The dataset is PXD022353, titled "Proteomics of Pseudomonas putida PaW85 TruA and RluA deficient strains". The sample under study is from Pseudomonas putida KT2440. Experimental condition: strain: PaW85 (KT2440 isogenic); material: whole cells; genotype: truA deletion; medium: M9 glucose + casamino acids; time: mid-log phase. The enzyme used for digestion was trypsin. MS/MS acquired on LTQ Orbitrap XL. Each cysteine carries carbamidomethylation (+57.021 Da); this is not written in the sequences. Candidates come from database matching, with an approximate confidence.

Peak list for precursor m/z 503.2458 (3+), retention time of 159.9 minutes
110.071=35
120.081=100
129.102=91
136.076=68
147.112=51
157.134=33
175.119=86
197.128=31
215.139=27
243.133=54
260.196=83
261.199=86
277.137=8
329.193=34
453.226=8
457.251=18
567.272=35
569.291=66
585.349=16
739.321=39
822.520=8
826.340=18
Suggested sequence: TPLEQLSGDNFMR
How sure: moderate
Other candidates: TPIEQLSGDNFMR (very weak)
Observed mass: 1506.716 Da
Fragment annotation (first sequence): Imm-F at 120.081, y1 at 175.119, y3 at 453.226, y4 at 567.272, b5 at 569.291, y6 at 739.321, y7 at 826.340